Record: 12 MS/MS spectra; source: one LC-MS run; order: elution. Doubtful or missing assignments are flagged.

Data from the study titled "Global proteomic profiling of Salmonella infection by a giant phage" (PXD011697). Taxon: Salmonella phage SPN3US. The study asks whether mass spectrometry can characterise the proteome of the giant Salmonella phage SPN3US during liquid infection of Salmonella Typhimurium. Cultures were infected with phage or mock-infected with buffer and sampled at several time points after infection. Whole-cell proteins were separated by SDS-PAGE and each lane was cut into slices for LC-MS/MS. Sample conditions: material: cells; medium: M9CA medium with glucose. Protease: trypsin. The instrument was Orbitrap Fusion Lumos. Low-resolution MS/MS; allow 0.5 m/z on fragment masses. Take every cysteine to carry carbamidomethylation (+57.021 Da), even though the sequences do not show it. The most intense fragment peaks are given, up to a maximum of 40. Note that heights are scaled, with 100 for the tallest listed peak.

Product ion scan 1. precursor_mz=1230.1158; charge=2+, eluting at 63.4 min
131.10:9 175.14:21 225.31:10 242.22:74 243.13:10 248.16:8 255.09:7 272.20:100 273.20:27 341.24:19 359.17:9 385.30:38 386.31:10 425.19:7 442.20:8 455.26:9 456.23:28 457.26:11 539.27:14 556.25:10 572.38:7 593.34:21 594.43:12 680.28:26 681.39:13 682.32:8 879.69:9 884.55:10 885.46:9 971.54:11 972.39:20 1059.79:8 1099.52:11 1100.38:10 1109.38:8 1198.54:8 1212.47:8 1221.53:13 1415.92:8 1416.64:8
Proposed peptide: LQVNTGSLTESTQQSGFSHAIPR at M+1, 70%; or LQVNTGSLTESTQ(+0.98)QSGFSHAIPR, 20%; or LQVNTGSLTESTQQ(+0.98)SGFSHAIPR, 10%
Identified fragments, taking the likeliest candidate:
  175.14 y1
  242.22 b2
  255.09 y2-NH3
  272.20 y2
  341.24 b3
  385.30 y3
  386.31 y3 M+1
  455.26 b4
  456.23 y4
  457.26 y4 M+1
  539.27 b5-NH3
  556.25 b5
  593.34 y5
  680.28 y6
  681.39 y6 M+1
  884.55 y8
  971.54 y9
  1059.79 y20++
  1099.52 y10
  1109.38 y21++
  1415.92 y13

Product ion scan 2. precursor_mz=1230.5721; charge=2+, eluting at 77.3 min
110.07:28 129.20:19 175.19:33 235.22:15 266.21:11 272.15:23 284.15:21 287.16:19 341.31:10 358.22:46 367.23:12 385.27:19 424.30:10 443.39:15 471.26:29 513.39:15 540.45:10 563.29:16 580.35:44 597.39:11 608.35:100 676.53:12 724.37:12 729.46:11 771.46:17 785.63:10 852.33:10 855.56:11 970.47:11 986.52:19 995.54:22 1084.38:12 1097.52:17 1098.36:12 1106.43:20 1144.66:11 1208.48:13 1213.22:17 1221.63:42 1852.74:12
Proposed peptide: SAQALHPFYEIVW(+31.99)DEEQTHK, 85%; or anything else, 15%
Chemical formula: C111H158N28O36
Calculated monoisotopic mass: 2459.1394 Da
Share of listed intensity explained: 65%
Residues the ladder does not order: S1-Q3, P7-F8, Y9-E10, I11-D14, H19-K20
Identified fragments:
  110.07 imm. H
  129.20 y1-H2O
  266.21 y2-H2O
  284.15 y2
  287.16 b3
  341.31 b4-NH3
  358.22 b4
  367.23 y3-H2O
  385.27 y3
  443.39 a5
  471.26 b5
  513.39 y4
  580.35 a6
  608.35 b6
  771.46 y6
  852.33 b8
  986.52 y15-H2O++
  995.54 y15++
  1144.66 b10
  1221.63 precursor-H2O++
  1852.74 y14

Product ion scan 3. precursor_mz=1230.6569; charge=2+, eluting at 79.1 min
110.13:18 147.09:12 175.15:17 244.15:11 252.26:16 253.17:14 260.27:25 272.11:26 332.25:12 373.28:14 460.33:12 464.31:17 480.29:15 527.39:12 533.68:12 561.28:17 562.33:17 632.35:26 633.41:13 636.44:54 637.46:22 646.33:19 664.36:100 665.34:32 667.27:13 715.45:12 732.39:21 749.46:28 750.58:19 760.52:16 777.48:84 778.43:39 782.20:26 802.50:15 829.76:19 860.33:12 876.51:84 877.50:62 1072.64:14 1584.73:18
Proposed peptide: ALLDNHIVPVIN(+0.98)ENDAVATAEIK, 75%; or ALLDNHIVPVINEN(+0.98)DAVATAEIK, 15%
Identified fragments, taking the likeliest candidate:
  110.13 imm. H
  147.09 y1
  260.27 y2
  460.33 y4
  527.39 b5
  561.28 y5
  632.35 y6
  633.41 y6 M+1
  636.44 a6
  646.33 b6-H2O
  664.36 b6
  665.34 b6 M+1
  715.45 b13++
  749.46 a7
  760.52 b7-NH3
  777.48 b7
  778.43 b7 M+1
  802.50 y8
  876.51 b8
  1072.64 b10
  1584.73 y15

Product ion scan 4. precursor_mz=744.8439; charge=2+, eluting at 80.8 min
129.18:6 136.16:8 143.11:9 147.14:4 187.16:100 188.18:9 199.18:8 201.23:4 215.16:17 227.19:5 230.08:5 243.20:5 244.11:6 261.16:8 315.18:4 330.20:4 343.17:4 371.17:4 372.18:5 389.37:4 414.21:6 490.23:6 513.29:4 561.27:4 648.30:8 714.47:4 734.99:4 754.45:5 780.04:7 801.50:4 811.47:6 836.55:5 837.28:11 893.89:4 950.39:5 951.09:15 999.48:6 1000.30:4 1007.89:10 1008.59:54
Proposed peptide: KVGDDYYSATQNK, 90%
Chemical formula: C64H97N17O24
Calculated monoisotopic mass: 1487.6892 Da
Share of listed intensity explained: 19%
Residues the ladder does not order: K1-Y6, T10-Q11
Identified fragments:
  129.18 y1-H2O
  136.16 imm. Y
  147.14 y1
  243.20 y2-H2O
  244.11 y2-NH3
  261.16 y2
  371.17 y3-H2O
  490.23 y4
  561.27 y5
  648.30 y6
  811.47 y7
  999.48 b9
  1000.30 b9 M+1

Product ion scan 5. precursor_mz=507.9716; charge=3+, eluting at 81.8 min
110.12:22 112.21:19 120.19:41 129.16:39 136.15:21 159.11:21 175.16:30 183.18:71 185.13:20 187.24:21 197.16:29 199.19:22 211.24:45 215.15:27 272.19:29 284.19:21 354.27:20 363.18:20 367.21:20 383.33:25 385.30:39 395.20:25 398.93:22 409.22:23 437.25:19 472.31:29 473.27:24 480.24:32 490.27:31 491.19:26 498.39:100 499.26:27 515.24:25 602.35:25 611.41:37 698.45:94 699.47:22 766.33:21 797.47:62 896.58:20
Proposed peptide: (+26.02)-LAGDDKVVSLIIPR, 70%; or anything else, 30%
Identified fragments:
  112.21 a1
  175.16 y1
  183.18 a2
  211.24 b2
  272.19 y2
  354.27 b7-H2O++
  363.18 b7++
  367.21 y3-H2O
  383.33 b4
  385.30 y3
  480.24 b5-H2O or y4-H2O
  498.39 y4
  499.26 y4 M+1
  611.41 y5
  698.45 y6
  699.47 y6 M+1
  797.47 y7
  896.58 y8

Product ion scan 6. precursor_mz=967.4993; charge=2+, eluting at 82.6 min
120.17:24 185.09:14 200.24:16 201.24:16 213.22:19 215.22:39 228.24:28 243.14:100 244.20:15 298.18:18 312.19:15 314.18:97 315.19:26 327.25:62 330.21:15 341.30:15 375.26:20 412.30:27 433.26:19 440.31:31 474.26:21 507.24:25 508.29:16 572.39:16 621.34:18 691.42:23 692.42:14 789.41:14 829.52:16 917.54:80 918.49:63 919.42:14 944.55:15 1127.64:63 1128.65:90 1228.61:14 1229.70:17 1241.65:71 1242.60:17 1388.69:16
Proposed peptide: IEAFSGTTPLPEALW(+31.99)AAK, 40%; or anything else, 60%
Identified fragments:
  120.17 imm. F
  200.24 y2-H2O
  215.22 a2
  243.14 b2
  314.18 b3
  433.26 a4
  507.24 y4
  691.42 y6
  692.42 y6 M+1
  789.41 b8-H2O
  917.54 y8
  1127.64 y10
  1228.61 y11

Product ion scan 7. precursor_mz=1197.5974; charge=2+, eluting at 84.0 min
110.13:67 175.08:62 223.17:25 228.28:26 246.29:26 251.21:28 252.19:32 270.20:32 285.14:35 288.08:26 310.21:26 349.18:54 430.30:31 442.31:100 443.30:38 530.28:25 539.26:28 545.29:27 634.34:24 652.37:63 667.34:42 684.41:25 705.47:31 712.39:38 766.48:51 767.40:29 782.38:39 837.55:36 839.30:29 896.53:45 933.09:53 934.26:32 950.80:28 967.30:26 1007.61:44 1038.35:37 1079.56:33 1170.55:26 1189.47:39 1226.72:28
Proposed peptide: (+42.01)-ASSIEHDGQAMFAGLANPLPVAR, 75%; or anything else, 25%
Identified fragments:
  110.13 imm. H
  175.08 y1
  228.28 y2-H2O
  246.29 y2
  270.20 b3-H2O
  288.08 b3
  442.31 y4
  443.30 y4 M+1
  530.28 b5
  634.34 y6-H2O
  652.37 y6
  667.34 b6
  766.48 y7
  767.40 y7 M+1
  782.38 b7
  837.55 y8
  839.30 b8
  933.09 y18++
  967.30 b9
  1007.61 y10
  1038.35 b10

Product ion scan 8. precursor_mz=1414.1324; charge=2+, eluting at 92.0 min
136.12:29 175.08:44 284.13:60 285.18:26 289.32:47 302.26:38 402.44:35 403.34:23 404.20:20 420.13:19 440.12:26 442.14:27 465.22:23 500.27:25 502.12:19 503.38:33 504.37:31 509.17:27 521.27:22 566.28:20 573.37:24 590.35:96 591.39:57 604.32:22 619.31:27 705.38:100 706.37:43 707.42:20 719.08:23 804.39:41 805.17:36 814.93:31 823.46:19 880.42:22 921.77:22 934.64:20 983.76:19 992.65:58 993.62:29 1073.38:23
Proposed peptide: STLYGDANFMNYLNNDGMVDSTINR at M+2, 85%; or anything else, 15%
Chemical formula: C119H181N33O43S2
Calculated monoisotopic mass: 2824.2432 Da
Share of listed intensity explained: 55%
Source protein: Putative virion structural protein 8 (SPN3US_0081, G5DEH4)
Organism: Salmonella phage
Residues the ladder does not order: S1-L3, G5-D16, G17-V19
Identified fragments:
  136.12 imm. Y
  175.08 y1
  284.13 b3-H2O
  289.32 y2
  302.26 b3
  402.44 y3
  465.22 b4
  503.38 y4
  573.37 y5-NH3
  590.35 y5
  619.31 b6-H2O
  705.38 y6
  706.37 y6 M+1
  804.39 y7 or b8-H2O
  992.65 y9
  993.62 y9 M+1

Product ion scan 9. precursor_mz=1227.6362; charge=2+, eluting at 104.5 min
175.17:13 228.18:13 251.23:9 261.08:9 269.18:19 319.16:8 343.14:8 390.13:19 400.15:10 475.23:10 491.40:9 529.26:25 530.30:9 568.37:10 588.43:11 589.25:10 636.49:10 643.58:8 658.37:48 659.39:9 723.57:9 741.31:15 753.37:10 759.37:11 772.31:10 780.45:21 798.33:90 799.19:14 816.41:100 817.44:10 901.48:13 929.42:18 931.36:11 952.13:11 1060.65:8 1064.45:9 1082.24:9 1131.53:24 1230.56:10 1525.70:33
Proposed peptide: (+42.01)-LLMEETGIPVVVAEDPLTCVAR, 90%
Chemical formula: C107H180N26O35S2
Calculated monoisotopic mass: 2453.2546 Da
Share of listed intensity explained: 71%
Residues the ladder does not order: L1-L2, G7-I8, P9-V11, D15-A21
Identified fragments:
  175.17 y1
  228.18 y2-H2O
  251.23 b2-H2O
  269.18 b2
  400.15 b3
  529.26 b4
  530.30 b4 M+1
  658.37 b5
  659.39 b5 M+1
  741.31 b6-H2O
  759.37 b6
  798.33 b7-H2O
  799.19 b7-H2O M+1
  816.41 y7 or b7
  901.48 a8
  929.42 b8
  931.36 y8
  1060.65 y9
  1131.53 y10
  1230.56 y11
  1525.70 y14

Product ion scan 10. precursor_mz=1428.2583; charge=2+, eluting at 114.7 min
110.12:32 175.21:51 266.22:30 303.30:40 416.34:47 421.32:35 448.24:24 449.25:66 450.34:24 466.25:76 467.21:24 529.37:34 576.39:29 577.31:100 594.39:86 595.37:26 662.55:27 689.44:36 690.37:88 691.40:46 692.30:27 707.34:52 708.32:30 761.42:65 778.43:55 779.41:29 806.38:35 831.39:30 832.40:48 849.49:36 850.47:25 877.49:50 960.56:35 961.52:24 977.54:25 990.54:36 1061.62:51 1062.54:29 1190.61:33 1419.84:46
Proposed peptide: QSLHQLAAQSLDTSALEALANYIIQR at M+1, 99%
Chemical formula: C124H204N36O41
Calculated monoisotopic mass: 2853.4985 Da
Share of listed intensity explained: 89%
Residues the ladder does not order: Q1-H4, S10-L16, N21-Y22
Identified fragments:
  110.12 imm. H
  175.21 y1
  303.30 y2
  416.34 y3
  448.24 b4-H2O
  449.25 b4-NH3
  450.34 b4-NH3 M+1
  466.25 b4
  467.21 b4 M+1
  529.37 y4
  576.39 b5-H2O
  577.31 b5-NH3
  594.39 b5
  595.37 b5 M+1
  689.44 b6-H2O
  690.37 b6-NH3
  691.40 b6-NH3 M+1
  707.34 b6
  708.32 b6 M+1
  761.42 b7-NH3
  778.43 b7
  779.41 b7 M+1
  806.38 y6
  831.39 b8-H2O
  832.40 b8-NH3
  849.49 b8
  877.49 y7
  960.56 b9-NH3
  961.52 b9-NH3 M+1
  977.54 b9
  990.54 y8
  1061.62 y9
  1062.54 y9 M+1
  1190.61 y10

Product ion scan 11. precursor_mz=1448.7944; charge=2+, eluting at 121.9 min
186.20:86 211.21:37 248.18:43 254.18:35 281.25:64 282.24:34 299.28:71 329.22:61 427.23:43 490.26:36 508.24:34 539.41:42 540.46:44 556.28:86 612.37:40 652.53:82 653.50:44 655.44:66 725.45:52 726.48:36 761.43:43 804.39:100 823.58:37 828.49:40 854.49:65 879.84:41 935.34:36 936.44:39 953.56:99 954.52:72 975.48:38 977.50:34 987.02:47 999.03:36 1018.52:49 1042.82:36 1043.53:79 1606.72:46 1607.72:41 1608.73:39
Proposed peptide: no confident match

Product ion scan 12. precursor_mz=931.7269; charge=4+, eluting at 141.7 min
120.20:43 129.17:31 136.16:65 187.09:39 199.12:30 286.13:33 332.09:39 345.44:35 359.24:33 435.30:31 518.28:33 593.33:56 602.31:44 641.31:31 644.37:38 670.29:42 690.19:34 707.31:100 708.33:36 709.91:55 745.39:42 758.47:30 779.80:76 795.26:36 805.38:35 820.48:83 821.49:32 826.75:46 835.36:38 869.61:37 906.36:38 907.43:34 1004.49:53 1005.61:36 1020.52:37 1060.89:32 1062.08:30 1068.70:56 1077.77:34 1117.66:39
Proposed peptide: not identified